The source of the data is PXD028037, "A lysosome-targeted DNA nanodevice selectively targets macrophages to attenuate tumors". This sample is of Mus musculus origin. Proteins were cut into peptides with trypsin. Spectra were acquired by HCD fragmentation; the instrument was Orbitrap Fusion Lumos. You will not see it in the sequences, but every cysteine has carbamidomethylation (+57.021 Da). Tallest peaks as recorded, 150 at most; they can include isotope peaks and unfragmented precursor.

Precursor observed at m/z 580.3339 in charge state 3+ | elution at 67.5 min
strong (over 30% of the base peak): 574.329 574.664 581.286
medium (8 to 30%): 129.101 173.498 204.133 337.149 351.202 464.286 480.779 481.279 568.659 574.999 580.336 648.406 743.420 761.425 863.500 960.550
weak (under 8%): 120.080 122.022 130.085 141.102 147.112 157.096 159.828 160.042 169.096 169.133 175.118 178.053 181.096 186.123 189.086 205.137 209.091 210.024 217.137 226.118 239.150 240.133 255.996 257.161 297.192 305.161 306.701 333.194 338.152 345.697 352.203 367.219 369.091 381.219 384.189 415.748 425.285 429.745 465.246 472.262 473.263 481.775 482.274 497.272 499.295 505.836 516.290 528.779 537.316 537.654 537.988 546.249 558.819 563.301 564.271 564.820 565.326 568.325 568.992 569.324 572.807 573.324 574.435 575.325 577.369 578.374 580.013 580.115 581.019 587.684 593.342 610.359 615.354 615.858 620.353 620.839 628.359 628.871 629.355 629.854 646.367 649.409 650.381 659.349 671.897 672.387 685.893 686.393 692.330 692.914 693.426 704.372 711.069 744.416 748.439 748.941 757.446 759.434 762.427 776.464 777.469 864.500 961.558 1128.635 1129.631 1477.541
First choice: EPQKKPAPSQALLFGK, 99%
Chemical formula: C80H131N21O22 | Monoisotopic mass: 1737.9778 Da | Precursor mass error: +1.2 ppm | Intensity explained: 60% | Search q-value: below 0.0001 | Residues whose order the peaks leave open: P2-Q3
Peaks accounted for:
| m/z | ion |
|---|---|
| 574.664 | precursor-NH3+++ |
| 574.329 | precursor-H2O+++ |
| 574.999 | precursor-NH3+++ M+1 |
| 129.101 | y(1)-H2O |
| 480.779 | y(9)++ |
| 204.133 | y(2) |
| 337.149 | b(3)-H2O |
| 960.550 | y(9) |
| 648.406 | y(6) |
| 863.500 | y(8) |
| 351.202 | y(3) |
| 761.425 | b(7)-H2O |
| 481.279 | y(9)++ M+1 |
| 464.286 | y(4) |
| 629.355 | b(12)-H2O++ |
| 577.369 | y(5) |
| 147.112 | y(1) |
| 537.316 | y(15)+++ |
| 593.342 | b(5)-H2O |
| 776.464 | y(7) |
| 537.654 | y(15)+++ M+1 |
| 628.871 | y(12)++ |
| 961.558 | y(9) M+1 |
| 186.123 | y(2)-H2O |
| 209.091 | b(2)-H2O |
| 120.080 | imm(F) |
| 762.427 | b(7)-H2O M+1 |
| 864.500 | y(8) M+1 |
| 572.807 | b(11)-H2O++ |
| 516.290 | y(10)++ |
| 685.893 | b(13)-H2O++ |
| 629.854 | b(12)-H2O++ M+1 |
| 429.745 | b(8)-H2O++ |
| 686.393 | b(13)-H2O++ M+1 |
| 1129.631 | y(11) M+1 |
| 649.409 | y(6) M+1 |
| 759.434 | y(7)-NH3 |
| 169.096 | int(PA) |
| 130.085 | y(1)-NH3 |
| 1128.635 | y(11) |
| 620.353 | y(12)-NH3++ |
| 748.439 | y(14)-NH3++ |
| 257.161 | int(QK) |
| 381.219 | b(7)-H2O++ |
| 473.263 | b(9)-H2O++ |
| 777.469 | y(7) M+1 |
| 425.285 | int(KKPA) |
| 384.189 | int(APSQ) |
| 564.820 | y(11)++ |
| 578.374 | y(5) M+1 |
| 226.118 | int(PQ) |
| 497.272 | int(PSQAL) |
| 465.246 | b(4)-H2O |
| 748.941 | y(14)-NH3++ M+1 |
| 565.326 | y(11)++ M+1 |
| 472.262 | y(9)-NH3++ |
| 297.192 | int(KPA) |
| 141.102 | int(PA-CO) |
| 692.914 | y(13)++ |
| 352.203 | y(3) M+1 |
| 338.152 | b(3)-H2O M+1 |
| 537.988 | y(15)+++ M+2 |
| 333.194 | y(3)-H2O |
| 205.137 | y(2) M+1 |
| 345.697 | b(6)-H2O++ |